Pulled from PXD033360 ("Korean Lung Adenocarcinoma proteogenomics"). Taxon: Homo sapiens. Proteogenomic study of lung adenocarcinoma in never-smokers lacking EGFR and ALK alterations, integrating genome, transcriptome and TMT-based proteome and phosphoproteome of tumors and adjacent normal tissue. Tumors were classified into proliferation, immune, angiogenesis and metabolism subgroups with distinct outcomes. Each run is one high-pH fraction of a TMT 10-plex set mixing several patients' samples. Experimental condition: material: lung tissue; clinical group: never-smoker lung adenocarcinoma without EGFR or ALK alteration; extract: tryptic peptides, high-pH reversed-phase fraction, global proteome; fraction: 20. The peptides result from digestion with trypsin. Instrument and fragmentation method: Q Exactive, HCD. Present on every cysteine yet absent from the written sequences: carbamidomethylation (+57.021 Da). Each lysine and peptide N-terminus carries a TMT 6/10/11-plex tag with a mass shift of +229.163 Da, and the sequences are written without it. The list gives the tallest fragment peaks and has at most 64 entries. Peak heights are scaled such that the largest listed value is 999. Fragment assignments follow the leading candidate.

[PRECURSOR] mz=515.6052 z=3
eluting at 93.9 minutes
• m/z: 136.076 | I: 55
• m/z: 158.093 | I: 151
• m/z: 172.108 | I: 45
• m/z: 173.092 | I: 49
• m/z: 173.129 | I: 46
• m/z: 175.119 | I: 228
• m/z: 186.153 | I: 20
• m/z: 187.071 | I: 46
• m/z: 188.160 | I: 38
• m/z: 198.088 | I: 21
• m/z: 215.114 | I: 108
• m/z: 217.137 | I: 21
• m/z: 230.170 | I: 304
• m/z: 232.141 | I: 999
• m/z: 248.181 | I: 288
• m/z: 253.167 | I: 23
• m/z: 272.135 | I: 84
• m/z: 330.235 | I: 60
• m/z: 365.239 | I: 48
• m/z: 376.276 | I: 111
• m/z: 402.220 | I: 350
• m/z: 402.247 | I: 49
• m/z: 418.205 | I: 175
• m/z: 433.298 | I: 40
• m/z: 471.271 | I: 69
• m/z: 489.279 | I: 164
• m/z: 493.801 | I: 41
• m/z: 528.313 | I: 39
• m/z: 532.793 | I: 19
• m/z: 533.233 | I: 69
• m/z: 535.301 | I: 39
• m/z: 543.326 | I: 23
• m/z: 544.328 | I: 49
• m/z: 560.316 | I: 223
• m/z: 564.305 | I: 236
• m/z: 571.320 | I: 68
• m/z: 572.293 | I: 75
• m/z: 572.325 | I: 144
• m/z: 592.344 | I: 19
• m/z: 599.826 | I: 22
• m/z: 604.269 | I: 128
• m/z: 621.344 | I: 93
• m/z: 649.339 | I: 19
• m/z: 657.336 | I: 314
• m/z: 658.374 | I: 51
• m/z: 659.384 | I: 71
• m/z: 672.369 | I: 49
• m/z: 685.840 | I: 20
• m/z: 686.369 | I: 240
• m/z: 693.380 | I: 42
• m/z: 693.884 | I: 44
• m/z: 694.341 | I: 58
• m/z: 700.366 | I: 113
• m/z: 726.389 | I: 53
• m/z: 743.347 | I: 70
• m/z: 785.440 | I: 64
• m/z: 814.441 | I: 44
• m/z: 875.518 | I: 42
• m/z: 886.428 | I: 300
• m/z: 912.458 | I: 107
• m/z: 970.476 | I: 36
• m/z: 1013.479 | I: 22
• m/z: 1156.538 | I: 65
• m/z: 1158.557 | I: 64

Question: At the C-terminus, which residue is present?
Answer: Arginine, R.

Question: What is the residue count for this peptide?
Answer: Residue count: 13.

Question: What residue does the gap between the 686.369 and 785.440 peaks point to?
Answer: Between the peaks lies a gap of 99.071, matching valine (V), for which the residue mass is 99.068.

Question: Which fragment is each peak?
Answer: 175.119: y1 +R | 232.141: y2 +G | 418.205: y4 +AD | 533.233: y5 +D | 604.269: y6 +A | 572.293: y11^2 | 402.220: b2 +GD | 572.325: b4 +LG | 686.369: b5 +N | 785.440: b6 +V | 471.271: b7^2 +R | 564.305: b9^2 +AD | 599.826: b10^2 +A | 657.336: b11^2 +D | 158.093: y1-NH3 | 215.114: y2-NH3 | 743.347: y7-NH3 | 1013.479: y10-NH3 | 544.328: a4 | 658.374: a5 | 187.071: internal AD | 230.170: whole tag

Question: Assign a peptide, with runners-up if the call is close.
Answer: GDLGNVRADADGR
Match probability: 0.99

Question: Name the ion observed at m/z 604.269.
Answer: Assignment for m/z 604.269: y6, i.e. the last 6 residues (ADADGR), charge 1+.

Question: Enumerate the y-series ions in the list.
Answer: y1, y2, y4, y5, y6 and y11.